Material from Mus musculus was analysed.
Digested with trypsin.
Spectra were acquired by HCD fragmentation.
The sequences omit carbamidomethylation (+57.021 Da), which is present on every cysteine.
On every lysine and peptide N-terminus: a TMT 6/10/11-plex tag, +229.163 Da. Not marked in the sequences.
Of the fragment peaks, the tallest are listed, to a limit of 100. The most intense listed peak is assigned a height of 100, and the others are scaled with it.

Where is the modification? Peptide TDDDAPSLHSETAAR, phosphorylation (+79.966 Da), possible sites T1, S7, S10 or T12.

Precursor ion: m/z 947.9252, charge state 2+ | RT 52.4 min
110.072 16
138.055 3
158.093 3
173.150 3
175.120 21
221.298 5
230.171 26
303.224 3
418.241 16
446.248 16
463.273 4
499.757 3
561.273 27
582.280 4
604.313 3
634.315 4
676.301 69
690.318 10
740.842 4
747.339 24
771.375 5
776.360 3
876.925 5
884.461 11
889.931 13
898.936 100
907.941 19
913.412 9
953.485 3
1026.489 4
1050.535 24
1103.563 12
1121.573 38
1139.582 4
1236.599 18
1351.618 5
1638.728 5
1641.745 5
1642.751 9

When tested against y6 at 634.315, y7 at 771.375 and y8 at 884.461, the placement at S7 holds and the placement at S10 does not. Take y4 at 418.241, y7 at 771.375 and y8 at 884.461: this evidence fits S7 and not T12. Take b3 at 561.273, b4 at 676.301 and b5 at 747.339: this evidence fits S7 and not T1. Site: S7. Peptide: TDDDAPS[Phospho]LHSETAAR.

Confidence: 99%
Peaks accounted for:
y1	175.120
y4	418.241
y6	634.315
y7	771.375
y8	884.461
b2	446.248
b3	561.273
b4	676.301
b5	747.339
y1-NH3	158.093
y9-H3PO4	953.485
y10-H3PO4	1050.535
y11-H3PO4	1121.573
y12-H3PO4	1236.599
y13-H3PO4	1351.618
b7-H3PO4	913.412
b8-H3PO4	1026.489
b9-H3PO4++	582.280
b11-H3PO4++	690.318
b12-H3PO4++	740.842
b13-H3PO4++	776.360
a1	303.224
prec-H3PO4++	898.936
imm H	110.072
cleaved tag	230.171